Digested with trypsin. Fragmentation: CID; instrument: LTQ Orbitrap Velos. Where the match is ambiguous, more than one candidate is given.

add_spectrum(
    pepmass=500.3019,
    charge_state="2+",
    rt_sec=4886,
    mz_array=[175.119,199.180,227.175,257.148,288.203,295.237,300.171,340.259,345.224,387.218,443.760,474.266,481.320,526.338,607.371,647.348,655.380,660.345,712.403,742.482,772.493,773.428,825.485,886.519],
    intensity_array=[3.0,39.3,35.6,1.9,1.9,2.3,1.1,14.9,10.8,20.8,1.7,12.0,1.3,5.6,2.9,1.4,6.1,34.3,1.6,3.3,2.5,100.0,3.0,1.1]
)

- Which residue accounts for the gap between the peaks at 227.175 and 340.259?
  Spacing 113.084 -> leucine or isoleucine (L/I), residue mass 113.084.

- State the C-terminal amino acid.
  R, that is, arginine.

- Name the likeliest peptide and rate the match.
  LILWEGIR
P(correct): 99%

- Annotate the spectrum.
  175.119 [y1] | 199.180 [a2] | 227.175 [b2] | 288.203 [y2] | 300.171 [int LW] | 340.259 [b3] | 345.224 [y3] | 387.218 [y6 2+] | 443.760 [y7 2+] | 474.266 [y4] | 526.338 [b4] | 655.380 [b5] | 660.345 [y5] | 712.403 [b6] | 773.428 [y6] | 825.485 [b7] | 886.519 [y7]